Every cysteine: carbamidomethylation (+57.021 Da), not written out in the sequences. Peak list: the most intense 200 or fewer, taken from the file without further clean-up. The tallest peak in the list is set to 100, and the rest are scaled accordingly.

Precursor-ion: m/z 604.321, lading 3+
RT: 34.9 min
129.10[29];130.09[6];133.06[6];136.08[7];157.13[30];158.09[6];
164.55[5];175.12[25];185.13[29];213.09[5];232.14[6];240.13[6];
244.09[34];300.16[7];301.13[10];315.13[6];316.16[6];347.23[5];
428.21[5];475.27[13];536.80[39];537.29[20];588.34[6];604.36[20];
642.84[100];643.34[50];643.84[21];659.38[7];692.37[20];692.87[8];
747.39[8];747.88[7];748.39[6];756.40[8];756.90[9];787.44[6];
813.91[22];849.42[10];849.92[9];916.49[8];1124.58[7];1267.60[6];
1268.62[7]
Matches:
- LADQVPDREQALAATGR (prob. 99%)
Elemental formula: C75H127N25O27 | Calculated monoisotopic mass: 1809.9333 Da | Backbone bonds with an ion: 13 of 16
Assignments: a(2) (157.13), y(1)-NH3 (158.09), y(1) (175.12), b(2) (185.13), internal PD (213.09), y(2) (232.14), internal DQ (244.09), b(3) (300.16), internal ADQ (315.13), y(3)-NH3 (316.16), b(4) (428.21), y(5) (475.27), y(10)^2+ (536.80), y(6) (588.34), y(12)^2+ (642.84), y(12)^2+ 13C (643.34), y(12)^2+ 13C2 (643.84), y(7) (659.38), y(13)^2+ (692.37), y(13)^2+ 13C (692.87), y(14)-H2O^2+ (747.39), y(14)-NH3^2+ (747.88), y(14)^2+ (756.40), y(14)^2+ 13C (756.90), y(8) (787.44), y(15)^2+ (813.91), y(16)^2+ (849.42), y(9) (916.49)

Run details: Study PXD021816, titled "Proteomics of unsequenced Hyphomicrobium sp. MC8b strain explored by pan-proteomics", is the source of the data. Sample species: Hyphomicrobium sp. MC8b. The sample: strain: MC8b; material: cells; medium: mineral minimal medium; time: exponential phase; genome: PRJEB40967. Proteolysis was carried out with trypsin. Mass spectrometer: Q Exactive HF.